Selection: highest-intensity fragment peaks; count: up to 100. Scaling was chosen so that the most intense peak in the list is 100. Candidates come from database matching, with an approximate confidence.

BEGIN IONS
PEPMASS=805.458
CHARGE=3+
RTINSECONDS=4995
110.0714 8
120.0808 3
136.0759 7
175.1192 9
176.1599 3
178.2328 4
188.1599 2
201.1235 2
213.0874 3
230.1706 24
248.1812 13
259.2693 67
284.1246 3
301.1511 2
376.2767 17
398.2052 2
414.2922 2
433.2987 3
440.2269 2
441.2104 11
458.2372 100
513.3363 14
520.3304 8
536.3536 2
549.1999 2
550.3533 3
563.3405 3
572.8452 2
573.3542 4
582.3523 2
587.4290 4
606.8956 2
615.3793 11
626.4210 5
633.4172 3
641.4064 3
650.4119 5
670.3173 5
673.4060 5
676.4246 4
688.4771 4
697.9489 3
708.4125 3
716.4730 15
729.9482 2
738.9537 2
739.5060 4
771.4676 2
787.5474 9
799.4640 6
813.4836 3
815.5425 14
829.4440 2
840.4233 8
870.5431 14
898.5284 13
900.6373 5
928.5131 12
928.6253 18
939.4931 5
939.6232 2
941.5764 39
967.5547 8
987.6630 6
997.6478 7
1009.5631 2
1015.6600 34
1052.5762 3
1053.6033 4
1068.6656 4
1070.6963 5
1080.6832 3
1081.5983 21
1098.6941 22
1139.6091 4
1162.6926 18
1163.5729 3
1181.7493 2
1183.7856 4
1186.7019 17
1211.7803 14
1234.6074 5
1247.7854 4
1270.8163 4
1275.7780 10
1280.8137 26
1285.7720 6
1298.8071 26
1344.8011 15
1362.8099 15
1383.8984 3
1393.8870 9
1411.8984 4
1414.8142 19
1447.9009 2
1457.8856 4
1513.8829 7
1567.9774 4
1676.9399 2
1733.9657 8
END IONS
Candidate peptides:
* [TMT6plex]-K[TMT6plex]EVLSM[Oxidation]LSLVGIPDPGER - strong, 90%
Calculated monoisotopic mass: 2413.3656 Da
Intensity explained: 47%
Bonds covered: 13 of 17
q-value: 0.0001
Observed mass: 2413.352 Da
Order not shown by the fragments: G11-I12, P13-D14, P15-E17
Identified fragments:
175.1192,y1+
230.1706,cleaved tag
284.1246,internal PGE
440.2269,y4-H2O+
441.2104,y4-NH3+
458.2372,y4+
572.8452,b6-H2O++
587.4290,b1+
670.3173,y6+
688.4771,a2+
716.4730,b2+
787.5474,a3+
799.4640,precursor-H2O+++
815.5425,b3+
840.4233,y8+
928.6253,b4+
939.4931,y9+
987.6630,a5+
997.6478,b5-H2O+
1015.6600,b5+
1052.5762,y10+
1098.6941,b6-CH4SO+
1139.6091,y11+
1162.6926,b6+
1211.7803,b7-CH4SO+
1247.7854,a7+
1275.7780,b7+
1298.8071,b8-CH4SO+
1344.8011,b8-H2O+
1362.8099,b8+
1411.8984,b9-CH4SO+
1457.8856,b9-H2O+
1567.9774,b11-CH4SO+

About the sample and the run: The sample analysed here came from Bacillus subtilis PY79. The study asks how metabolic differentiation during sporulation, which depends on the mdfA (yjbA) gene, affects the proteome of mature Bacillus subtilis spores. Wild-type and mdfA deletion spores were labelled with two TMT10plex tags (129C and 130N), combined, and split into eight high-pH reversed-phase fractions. Sample details: strain: PY79; material: mature spores; extract: high pH reversed-phase peptide fraction; fraction: 6. Enzymatic digestion was performed using trypsin. The instrument in this experiment was Orbitrap Fusion.